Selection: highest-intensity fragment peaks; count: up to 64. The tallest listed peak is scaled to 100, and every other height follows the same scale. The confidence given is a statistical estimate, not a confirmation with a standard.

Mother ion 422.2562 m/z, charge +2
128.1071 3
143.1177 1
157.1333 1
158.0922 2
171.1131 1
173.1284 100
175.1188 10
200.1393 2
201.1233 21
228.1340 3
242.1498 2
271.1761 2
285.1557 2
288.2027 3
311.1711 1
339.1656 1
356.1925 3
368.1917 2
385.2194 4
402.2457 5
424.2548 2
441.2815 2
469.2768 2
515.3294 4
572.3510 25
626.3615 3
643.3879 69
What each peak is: y1 +R 175.12, y2 +L 288.20, y3 +N 402.25, y4 +L 515.33, y5 +G 572.35, y6 +A 643.39, b2 +SL 201.12, y1-NH3 158.09, y2-NH3 271.18, y3-NH3 385.22, y6-NH3 626.36, b4-H2O 311.17, b5-H2O 424.25, a2 173.13, int. GL-CO 143.12, int. GL 171.11, int. LN-CO 200.14, int. LN 228.13, int. LAG 242.15, int. GLN 285.16, int. AGLN 356.19
Peptide: SLAGLNLR
Confidence: high
Also possible: n/a
Theoretical neutral mass: 842.4974 Da
Precursor error: +0.5 ppm
Matched intensity: 96%
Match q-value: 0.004
Observed mass: 842.498 Da

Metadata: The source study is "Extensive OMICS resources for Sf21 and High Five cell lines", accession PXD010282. Species listed for the study: Spodoptera frugiperda and Trichoplusia ni. Sample conditions: strain: Sf21; material: cells; extract: tryptic peptides, high pH reversed-phase prefractionated; method: MaxQuant Andromeda peak list, HCD FTMS. Proteolysis was carried out with trypsin. The software merged each recognised isotope cluster into one peak at charge 1.